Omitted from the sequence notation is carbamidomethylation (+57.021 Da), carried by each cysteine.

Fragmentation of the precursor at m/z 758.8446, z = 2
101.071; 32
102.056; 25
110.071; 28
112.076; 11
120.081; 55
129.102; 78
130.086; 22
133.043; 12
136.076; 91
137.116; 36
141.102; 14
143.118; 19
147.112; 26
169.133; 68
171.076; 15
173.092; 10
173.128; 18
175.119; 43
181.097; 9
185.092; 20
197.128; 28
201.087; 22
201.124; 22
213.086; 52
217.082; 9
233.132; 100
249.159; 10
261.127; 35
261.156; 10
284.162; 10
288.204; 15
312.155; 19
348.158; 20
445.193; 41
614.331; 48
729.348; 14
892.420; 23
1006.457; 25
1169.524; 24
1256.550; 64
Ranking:
1. M[+15.9949]ISYNYDYYIR 0.99
PTMs: oxidation on M1
Elemental formula: C70H97N15O21S
Error: +2.8 ppm
Backbone bonds with an ion: 8 of 10
From protein: Dermatopontin (DPT, Q07507)
Residues: 159-169
Species: Homo sapiens
Measured neutral mass: 1515.675 Da
Order not shown by the fragments: M1-I2
Fragment matches:
101.071; 32 <?>
102.056; 25 <?>
110.071; 28 <?>
112.076; 11 <?>
120.081; 55 <?>
129.102; 78 <?>
130.086; 22 <?>
133.043; 12 <?>
136.076; 91 <immonium Y>
137.116; 36 <?>
141.102; 14 <?>
143.118; 19 <?>
147.112; 26 <?>
169.133; 68 <?>
171.076; 15 <?>
173.092; 10 <?>
173.128; 18 <int IS-CO>
175.119; 43 <y1>
181.097; 9 <?>
185.092; 20 <?>
197.128; 28 <b2-CH4SO>
201.087; 22 <?>
201.124; 22 <int IS>
213.086; 52 <?>
217.082; 9 <?>
233.132; 100 <a2>
249.159; 10 <?>
261.127; 35 <b2>
261.156; 10 <?>
284.162; 10 <b3-CH4SO>
288.204; 15 <y2>
312.155; 19 <?>
348.158; 20 <b3>
445.193; 41 <?>
614.331; 48 <y4>
729.348; 14 <y5>
892.420; 23 <y6>
1006.457; 25 <y7>
1169.524; 24 <y8>
1256.550; 64 <y9>

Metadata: The specimen is from Homo sapiens. Experimental condition: material: breast tumour tissue (FFPE) spiked with super-SILAC mix. Precursors were fragmented using HCD.